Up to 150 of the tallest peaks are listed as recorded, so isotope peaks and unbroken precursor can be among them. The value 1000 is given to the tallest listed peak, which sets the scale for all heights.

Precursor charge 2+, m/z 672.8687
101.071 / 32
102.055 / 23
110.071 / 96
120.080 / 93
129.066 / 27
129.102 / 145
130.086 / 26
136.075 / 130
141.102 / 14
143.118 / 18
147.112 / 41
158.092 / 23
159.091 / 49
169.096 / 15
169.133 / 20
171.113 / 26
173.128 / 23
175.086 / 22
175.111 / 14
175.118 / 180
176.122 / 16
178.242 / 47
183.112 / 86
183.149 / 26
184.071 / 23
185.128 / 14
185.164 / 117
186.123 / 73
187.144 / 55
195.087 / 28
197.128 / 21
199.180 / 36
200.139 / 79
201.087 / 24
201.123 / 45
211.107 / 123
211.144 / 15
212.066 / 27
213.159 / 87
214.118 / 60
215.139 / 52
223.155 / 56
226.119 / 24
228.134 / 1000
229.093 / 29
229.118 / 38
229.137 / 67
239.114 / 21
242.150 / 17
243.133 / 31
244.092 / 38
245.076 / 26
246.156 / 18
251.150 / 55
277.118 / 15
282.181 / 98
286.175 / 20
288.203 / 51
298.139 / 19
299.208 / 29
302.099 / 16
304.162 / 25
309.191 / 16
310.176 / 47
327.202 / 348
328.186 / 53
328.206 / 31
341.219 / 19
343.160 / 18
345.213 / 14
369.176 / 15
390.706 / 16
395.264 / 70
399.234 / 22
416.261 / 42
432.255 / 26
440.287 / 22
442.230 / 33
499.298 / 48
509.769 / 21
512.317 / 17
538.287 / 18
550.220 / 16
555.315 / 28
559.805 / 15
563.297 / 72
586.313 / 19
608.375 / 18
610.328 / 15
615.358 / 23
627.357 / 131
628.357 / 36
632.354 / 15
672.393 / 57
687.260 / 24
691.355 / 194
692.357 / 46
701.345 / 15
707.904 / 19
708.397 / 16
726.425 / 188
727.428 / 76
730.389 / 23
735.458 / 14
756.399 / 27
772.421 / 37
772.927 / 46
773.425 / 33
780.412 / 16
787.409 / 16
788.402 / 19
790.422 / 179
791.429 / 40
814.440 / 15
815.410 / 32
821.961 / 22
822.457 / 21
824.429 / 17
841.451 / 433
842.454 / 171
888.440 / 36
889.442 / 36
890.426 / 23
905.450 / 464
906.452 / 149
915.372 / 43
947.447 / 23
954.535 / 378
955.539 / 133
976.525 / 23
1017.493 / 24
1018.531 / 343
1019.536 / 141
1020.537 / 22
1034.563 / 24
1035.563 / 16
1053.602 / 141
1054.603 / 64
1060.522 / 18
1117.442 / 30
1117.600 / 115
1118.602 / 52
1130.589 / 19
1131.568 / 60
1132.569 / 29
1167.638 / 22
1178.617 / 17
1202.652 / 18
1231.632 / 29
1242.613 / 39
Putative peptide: LNVLDVQM(ox)QIR [99%]
Formula: C57H101N17O18S
Error: -0.2 ppm
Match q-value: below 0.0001
From protein: 1,4-dihydroxy-2-naphthoyl-CoA synthase (menB, A0A2A6EHD2)
Protein positions: 96-106
Marked peaks:
101.071  imm. Q
158.092  y_1-17
175.118  y_1
176.122  y_1+i
185.164  internal VL-28
186.123  internal NV-28
200.139  a_2
201.123  internal LD-28
211.107  b_2-17
213.159  internal VL
214.118  internal NV
228.134  b_2
229.118  internal LD
229.137  b_2+i
242.150  internal QI
288.203  y_2
299.208  a_3
309.191  b_3-18
310.176  b_3-17
327.202  b_3
328.186  internal VLD
328.206  b_3+i
343.160  internal DVQ
399.234  y_3-17
416.261  y_3
440.287  b_4
442.230  internal NVLD
499.298  y_4-64
509.769  y_8^2
538.287  b_5-17
555.315  b_5
563.297  y_4
627.357  y_5-64
628.357  y_5-64+i
691.355  y_5
692.357  y_5+i
726.425  y_6-64
727.428  y_6-64+i
790.422  y_6
791.429  y_6+i
841.451  y_7-64
842.454  y_7-64+i
905.450  y_7
906.452  y_7+i
954.535  y_8-64
955.539  y_8-64+i
1018.531  y_8
1019.536  y_8+i
1020.537  y_8+2i
1053.602  y_9-64
1054.603  y_9-64+i
1117.600  y_9
1118.602  y_9+i

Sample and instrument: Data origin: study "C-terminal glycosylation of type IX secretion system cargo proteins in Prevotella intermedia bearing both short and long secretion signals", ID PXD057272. The biological source of the sample is Prevotella intermedia ATCC 25611 = DSM 20706. Sample details: strain: ATCC 25611; medium: brain-heart infusion and tryptic soy broth with hemin, vitamin K and cysteine; time: 24 h growth. Protein digestion was performed with trypsin. The experiment used Orbitrap Fusion Lumos as its mass spectrometer.